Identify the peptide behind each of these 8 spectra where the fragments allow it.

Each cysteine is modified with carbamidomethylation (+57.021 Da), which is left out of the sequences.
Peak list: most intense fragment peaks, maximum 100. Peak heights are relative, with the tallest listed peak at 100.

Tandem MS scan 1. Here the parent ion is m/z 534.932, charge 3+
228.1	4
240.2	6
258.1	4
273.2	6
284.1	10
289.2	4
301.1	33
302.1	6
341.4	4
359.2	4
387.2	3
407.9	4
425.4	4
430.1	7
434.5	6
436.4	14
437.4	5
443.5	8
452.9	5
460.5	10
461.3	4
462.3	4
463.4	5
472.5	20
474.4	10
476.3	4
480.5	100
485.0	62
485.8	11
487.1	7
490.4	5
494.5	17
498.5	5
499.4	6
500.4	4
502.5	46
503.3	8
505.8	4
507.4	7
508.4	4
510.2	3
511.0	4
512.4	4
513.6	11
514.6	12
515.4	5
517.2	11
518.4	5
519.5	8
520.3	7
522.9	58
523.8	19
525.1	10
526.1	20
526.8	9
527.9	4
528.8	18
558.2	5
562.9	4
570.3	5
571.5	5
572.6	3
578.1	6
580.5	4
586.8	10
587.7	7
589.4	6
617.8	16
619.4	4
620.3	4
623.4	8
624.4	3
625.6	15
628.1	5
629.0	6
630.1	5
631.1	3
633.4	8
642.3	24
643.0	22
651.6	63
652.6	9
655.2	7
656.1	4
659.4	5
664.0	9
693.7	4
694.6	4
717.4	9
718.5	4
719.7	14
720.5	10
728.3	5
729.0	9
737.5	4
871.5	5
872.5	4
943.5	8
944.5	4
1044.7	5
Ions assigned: 460.5 y4, 589.4 y5, 717.4 y6, 943.5 y8, 472.5 y8^2, 1044.7 y9, 522.9 y9^2, 586.8 y10^2, 651.6 y11^2, 480.5 y12^3, 301.1 b2, 430.1 b3, 558.2 b4, 659.4 b5, 443.5 b7^2, 664.0 b11^2, 642.3 b5-NH3 or y11-H2O^2, 528.8 precursor-H2O^3, 461.3 y4+i, 718.5 y6+i, 944.5 y8+i
Peptide call: YHEKTPEQELAEK via the M+1 peak
Probability: 0.99
Elemental formula: C70H108N18O25
Calculated monoisotopic mass: 1600.7733 Da
Bond coverage: 9 of 12

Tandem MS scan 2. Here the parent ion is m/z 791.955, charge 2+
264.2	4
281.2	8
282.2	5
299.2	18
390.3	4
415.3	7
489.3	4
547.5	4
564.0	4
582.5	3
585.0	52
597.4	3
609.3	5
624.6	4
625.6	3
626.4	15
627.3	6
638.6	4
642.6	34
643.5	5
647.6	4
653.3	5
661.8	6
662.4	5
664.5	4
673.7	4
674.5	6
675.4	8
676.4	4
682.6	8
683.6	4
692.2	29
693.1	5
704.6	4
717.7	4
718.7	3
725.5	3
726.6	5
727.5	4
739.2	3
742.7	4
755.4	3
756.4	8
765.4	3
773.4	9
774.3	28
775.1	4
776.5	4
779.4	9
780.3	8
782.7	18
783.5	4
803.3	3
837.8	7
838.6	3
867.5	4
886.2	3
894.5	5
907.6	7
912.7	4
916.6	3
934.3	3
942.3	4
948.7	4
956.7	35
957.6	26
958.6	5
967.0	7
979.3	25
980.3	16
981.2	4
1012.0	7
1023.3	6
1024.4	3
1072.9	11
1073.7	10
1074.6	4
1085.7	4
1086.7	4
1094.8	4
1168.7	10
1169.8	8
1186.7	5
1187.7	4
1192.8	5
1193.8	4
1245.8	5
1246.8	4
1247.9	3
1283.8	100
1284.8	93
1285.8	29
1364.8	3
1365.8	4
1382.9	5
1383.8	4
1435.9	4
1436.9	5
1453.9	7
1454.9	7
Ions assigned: 390.3 y4, 489.3 y5, 675.4 y6, 956.7 y9, 1085.7 y10, 1186.7 y11, 1283.8 y12, 642.6 y12^2, 1382.9 y13, 692.2 y13^2, 1453.9 y14, 299.2 b3, 626.4 b6, 907.6 b9, 1192.8 b11, 1168.7 y11-H2O, 585.0 y11-H2O^2, 1365.8 y13-NH3, 1436.9 y14-NH3, 281.2 b3-H2O, 609.3 b6-NH3, 776.5 b8-H2O, 782.7 precursor-H2O^2, 627.3 b6+i, 676.4 y6+i, 957.6 y9+i, 1169.8 y11-H2O+i, 1187.7 y11+i, 1193.8 b11+i, 1284.8 y12+i, 1383.8 y13+i, 1454.9 y14+i
Peptide call: KAVPTEPAIWVTAAK via the M+1 peak
Probability: 0.99
Elemental formula: C74H120N18O20
Calculated monoisotopic mass: 1580.8926 Da
Bond coverage: 9 of 14

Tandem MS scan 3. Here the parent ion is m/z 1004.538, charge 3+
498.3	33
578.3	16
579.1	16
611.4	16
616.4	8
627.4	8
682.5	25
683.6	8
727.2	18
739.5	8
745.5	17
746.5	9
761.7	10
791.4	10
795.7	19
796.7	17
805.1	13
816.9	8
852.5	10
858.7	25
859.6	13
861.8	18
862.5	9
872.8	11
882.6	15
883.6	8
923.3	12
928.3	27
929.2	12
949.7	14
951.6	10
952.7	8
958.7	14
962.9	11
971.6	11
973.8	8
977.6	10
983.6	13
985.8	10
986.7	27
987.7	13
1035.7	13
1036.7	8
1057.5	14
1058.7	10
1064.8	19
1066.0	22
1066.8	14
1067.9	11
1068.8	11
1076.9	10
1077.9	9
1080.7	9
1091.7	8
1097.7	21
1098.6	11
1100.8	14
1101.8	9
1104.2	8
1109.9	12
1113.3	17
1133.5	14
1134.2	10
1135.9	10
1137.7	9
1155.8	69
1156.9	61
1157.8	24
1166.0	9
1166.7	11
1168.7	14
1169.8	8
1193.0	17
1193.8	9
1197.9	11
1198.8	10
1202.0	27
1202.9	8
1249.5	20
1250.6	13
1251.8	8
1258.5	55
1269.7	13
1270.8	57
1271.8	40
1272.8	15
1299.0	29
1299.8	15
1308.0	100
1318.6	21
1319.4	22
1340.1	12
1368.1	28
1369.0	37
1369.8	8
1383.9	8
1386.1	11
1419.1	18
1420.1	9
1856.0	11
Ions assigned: 616.4 y5, 745.5 y6, 858.7 y7, 971.6 y8, 1058.7 y9, 1155.8 y10, 1270.8 y11, 1383.9 y12, 973.8 y18^2, 498.3 b5, 627.4 b6, 852.5 b8, 951.6 b9, 1064.8 b10, 1135.9 b11, 727.2 b14^2, 928.3 b18^2, 1076.9 b21^2, 1133.5 b22^2, 1197.9 b23^2, 1368.1 b26^2, 761.7 b15-H2O^2, 805.1 b16-H2O^2, 746.5 y6+i, 859.6 y7+i, 1156.9 y10+i, 1271.8 y11+i
Peptide call: DVVLAEKPVIADDSSSLDPSLLEQLVTR via the M+2 peak
Probability: 0.99
Elemental formula: C131H221N33O47
Calculated monoisotopic mass: 3008.5918 Da
Bond coverage: 16 of 27

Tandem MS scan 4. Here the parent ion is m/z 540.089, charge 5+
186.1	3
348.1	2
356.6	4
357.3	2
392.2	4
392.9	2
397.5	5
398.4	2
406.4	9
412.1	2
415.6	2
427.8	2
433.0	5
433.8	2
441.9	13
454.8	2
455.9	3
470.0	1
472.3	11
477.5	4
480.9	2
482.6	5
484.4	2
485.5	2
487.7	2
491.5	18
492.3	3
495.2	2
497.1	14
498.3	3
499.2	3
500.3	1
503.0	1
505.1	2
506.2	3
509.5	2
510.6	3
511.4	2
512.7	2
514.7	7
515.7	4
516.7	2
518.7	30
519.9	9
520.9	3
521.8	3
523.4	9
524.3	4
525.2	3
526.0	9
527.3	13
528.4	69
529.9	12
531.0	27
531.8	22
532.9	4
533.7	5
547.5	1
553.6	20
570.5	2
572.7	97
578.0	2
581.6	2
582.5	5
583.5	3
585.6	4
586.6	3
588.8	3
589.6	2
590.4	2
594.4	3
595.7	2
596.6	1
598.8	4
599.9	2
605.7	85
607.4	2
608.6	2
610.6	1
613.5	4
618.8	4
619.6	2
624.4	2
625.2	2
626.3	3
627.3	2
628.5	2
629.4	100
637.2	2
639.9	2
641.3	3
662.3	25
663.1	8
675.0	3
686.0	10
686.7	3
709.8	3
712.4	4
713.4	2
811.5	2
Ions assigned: 553.6 y18^3, 572.7 y19^3, 605.7 y20^3, 629.4 y21^3, 662.3 y22^3, 686.0 y23^3, 499.2 b6, 641.3 b8, 712.4 b9, 406.4 b10^2, 441.9 b11^2, 491.5 b12^2, 713.4 b9+i
Peptide call: GKQGAGAAAVAVGPSSSKPAAGGQTEAGGKK via the M+1 peak
Probability: 0.98
Elemental formula: C112H191N37O40
Calculated monoisotopic mass: 2694.4049 Da
Bond coverage: 7 of 30

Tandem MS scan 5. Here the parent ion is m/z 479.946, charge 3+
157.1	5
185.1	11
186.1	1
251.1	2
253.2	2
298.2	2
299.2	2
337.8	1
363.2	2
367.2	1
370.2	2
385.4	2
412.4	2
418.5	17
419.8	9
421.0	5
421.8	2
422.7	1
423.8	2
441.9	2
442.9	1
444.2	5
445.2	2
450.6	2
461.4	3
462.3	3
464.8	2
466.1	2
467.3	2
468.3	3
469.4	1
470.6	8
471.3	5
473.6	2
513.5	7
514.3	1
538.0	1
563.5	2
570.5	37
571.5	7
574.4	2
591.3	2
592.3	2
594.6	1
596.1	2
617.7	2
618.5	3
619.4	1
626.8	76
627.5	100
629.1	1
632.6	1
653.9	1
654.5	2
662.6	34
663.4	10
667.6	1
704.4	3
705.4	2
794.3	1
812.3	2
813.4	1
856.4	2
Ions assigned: 591.3 y5, 704.4 y6, 513.5 y9^2, 570.5 y10^2, 626.8 y11^2, 418.5 y11^3, 662.6 y12^2, 185.1 b2, 298.2 b3, 705.4 y6+i
Peptide call: LAINAIHLDLTSR via the M+1 peak
Probability: 0.99
Elemental formula: C63H109N19O19
Calculated monoisotopic mass: 1435.8147 Da
Bond coverage: 6 of 12

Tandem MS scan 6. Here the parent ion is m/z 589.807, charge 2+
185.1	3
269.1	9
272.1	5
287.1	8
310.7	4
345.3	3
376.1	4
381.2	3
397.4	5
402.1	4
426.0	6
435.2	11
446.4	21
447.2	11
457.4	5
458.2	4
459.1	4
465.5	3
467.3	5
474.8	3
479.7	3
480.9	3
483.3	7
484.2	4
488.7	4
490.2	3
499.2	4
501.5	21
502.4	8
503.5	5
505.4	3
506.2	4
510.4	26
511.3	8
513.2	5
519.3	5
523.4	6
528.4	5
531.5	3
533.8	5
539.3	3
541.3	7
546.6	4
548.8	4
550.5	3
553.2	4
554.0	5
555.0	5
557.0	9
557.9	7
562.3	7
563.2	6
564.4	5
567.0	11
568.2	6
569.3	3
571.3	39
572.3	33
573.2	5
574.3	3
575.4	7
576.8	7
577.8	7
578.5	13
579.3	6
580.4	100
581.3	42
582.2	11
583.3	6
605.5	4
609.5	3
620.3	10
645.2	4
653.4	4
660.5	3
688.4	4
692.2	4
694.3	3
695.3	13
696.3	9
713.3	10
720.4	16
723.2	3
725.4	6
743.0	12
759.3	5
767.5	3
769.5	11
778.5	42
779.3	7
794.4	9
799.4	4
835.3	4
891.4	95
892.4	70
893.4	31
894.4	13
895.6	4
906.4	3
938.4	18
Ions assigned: 272.1 y2, 435.2 y3, 582.2 y4, 695.3 y5, 794.4 y6, 891.4 y7, 446.4 y7^2, 510.4 y8^2, 287.1 b3, 483.3 b5, 906.4 b8, 269.1 b3-H2O, 579.3 b6-NH3, 580.4 precursor-H2O^2, 892.4 y7+i
Peptide call: ASQPVLM(ox)YPR via the M+1 peak
Probability: 0.99
Elemental formula: C52H84N14O15S
Calculated monoisotopic mass: 1176.5961 Da
Bond coverage: 7 of 9

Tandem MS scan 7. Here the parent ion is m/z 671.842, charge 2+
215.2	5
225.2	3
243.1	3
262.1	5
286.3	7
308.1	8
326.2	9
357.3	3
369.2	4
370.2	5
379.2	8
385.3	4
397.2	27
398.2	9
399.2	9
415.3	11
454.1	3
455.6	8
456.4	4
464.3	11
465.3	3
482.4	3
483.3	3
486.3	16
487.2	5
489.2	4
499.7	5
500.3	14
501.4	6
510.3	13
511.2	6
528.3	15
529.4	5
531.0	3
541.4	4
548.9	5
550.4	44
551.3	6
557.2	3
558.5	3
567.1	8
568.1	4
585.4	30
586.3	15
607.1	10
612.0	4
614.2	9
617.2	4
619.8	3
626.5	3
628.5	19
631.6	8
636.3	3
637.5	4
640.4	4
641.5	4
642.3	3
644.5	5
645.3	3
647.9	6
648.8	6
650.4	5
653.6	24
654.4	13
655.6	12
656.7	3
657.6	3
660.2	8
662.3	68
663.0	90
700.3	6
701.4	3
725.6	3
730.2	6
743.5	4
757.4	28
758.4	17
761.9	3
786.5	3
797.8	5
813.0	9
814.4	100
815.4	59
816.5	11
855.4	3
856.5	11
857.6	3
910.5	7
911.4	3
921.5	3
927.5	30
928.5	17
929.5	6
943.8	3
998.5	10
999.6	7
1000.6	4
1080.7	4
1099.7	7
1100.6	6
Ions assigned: 262.1 y2, 399.2 y3, 486.3 y4, 700.3 y6, 379.2 y7^2, 814.4 y8, 927.5 y9, 464.3 y9^2, 998.5 y10, 1099.7 y11, 550.4 y11^2, 607.1 y12^2, 243.1 b2, 415.3 b4, 528.3 b5, 856.5 b9, 1080.7 b11, 910.5 y9-NH3, 225.2 b2-H2O, 326.2 b3-H2O, 397.2 b4-H2O, 510.3 b5-H2O, 215.2 a2, 585.4 y5 or b6, 757.4 y7 or b8, 662.3 precursor-H2O^2, 398.2 b4-H2O+i, 487.2 y4+i, 511.2 b5-H2O+i, 529.4 b5+i, 701.4 y6+i, 815.4 y8+i, 857.6 b9+i, 911.4 y9-NH3+i, 928.5 y9+i, 999.6 y10+i, 1100.6 y11+i
Peptide call: ELTALGGDVSHSR via the M+1 peak
Probability: 0.99
Elemental formula: C55H92N18O21
Calculated monoisotopic mass: 1340.6684 Da
Bond coverage: 10 of 12

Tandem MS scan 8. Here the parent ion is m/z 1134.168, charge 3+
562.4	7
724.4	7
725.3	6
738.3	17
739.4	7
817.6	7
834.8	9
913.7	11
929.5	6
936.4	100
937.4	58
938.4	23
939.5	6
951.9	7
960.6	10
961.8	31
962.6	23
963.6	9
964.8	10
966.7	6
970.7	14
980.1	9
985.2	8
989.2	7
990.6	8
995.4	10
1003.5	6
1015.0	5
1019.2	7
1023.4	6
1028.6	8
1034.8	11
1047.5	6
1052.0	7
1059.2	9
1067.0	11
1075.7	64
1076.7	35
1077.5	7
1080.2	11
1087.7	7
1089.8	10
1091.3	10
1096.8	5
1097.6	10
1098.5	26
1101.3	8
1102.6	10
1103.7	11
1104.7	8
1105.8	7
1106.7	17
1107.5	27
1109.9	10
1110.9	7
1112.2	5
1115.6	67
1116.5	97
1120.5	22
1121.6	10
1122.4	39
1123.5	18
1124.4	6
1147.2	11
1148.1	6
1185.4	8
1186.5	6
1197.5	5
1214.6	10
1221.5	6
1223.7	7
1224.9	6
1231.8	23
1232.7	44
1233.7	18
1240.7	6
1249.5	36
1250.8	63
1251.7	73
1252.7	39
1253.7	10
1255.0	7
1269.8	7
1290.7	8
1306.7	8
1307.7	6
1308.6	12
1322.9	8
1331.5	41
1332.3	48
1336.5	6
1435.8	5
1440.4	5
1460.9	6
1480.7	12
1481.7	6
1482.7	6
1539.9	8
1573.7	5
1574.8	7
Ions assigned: 724.4 y6, 936.4 y8, 1122.4 y9, 1336.5 y11, 1480.7 y13, 913.7 y16^2, 970.7 y17^2, 1075.7 y19^2, 1331.5 y24^2, 738.3 b7, 1120.5 b11, 1249.5 b12, 1573.7 b15, 960.6 b18^2, 1232.7 b23^2, 1482.7 b27^2, 1067.0 y19-H2O^2, 1102.6 b11-H2O, 980.1 b19-H2O^2, 1023.4 b20-H2O^2, 739.4 b7+i, 937.4 y8+i, 1121.6 b11+i, 1123.5 y9+i, 1481.7 y13+i
Peptide call: LIGGSYM(ox)PGDIEPNLCN(deam)AGSDVWPDCQGFGR via the M+1 peak
Probability: 0.65
Competing matches: LIGGSYM(ox)PGDIEPNLCNAGSDVWPDCQGFGR via the M+2 peak, probability 0.15; LIGGSYM(ox)PGDIEPN(deam)LCNAGSDVWPDCQGFGR via the M+1 peak, probability 0.10

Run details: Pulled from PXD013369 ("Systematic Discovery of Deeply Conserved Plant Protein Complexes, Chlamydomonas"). Taxonomy: Chlamydomonas reinhardtii. The sample was digested using trypsin. Expect fragment mass errors of up to 0.5 m/z.